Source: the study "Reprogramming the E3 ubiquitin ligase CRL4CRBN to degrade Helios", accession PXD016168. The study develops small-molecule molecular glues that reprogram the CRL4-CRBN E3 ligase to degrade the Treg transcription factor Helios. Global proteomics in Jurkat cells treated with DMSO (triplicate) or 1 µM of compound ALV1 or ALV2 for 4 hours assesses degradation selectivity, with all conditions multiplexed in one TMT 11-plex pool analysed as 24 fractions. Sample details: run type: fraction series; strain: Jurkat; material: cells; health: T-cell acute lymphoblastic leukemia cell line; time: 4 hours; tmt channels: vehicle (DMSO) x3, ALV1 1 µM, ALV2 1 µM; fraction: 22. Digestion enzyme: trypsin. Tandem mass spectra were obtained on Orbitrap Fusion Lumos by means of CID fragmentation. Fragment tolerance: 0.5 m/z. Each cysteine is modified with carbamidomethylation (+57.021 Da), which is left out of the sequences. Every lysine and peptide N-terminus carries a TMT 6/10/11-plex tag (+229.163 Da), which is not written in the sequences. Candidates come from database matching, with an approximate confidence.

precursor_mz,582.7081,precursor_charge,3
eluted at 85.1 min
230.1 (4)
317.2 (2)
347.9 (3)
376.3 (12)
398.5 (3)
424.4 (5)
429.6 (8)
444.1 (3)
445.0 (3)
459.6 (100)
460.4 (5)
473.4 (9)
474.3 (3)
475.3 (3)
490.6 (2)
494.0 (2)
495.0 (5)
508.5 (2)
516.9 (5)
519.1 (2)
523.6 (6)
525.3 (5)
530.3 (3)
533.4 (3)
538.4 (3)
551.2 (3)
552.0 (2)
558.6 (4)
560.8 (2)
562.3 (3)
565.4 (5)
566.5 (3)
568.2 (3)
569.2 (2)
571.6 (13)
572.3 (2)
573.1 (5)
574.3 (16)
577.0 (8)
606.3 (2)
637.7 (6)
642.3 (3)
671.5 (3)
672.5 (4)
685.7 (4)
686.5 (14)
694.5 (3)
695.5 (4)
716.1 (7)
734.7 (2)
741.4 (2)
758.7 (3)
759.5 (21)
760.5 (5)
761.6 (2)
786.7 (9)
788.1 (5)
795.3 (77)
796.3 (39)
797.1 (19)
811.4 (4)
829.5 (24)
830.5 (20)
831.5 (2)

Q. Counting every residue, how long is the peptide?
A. 10 residues.

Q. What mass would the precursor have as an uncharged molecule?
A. In daltons, 1745.102, from (m/z − 1.00728) × 3.

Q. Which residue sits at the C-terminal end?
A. Residue: lysine (K).

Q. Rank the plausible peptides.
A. SGVIQDALKK (95%)

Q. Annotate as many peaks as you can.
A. y1 376.3 | y4++ 459.6 | b1 317.2 | b3 473.4 | b6 829.5 | b3 isotope 474.3

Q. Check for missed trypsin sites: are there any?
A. The missed-cleavage count is 1, with no cut after K9.

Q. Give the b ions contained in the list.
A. b1, b3 and b6.

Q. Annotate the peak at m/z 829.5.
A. The ion observed at m/z 829.5 is b6. It represents the first 6 residues (SGVIQD), charge 1+.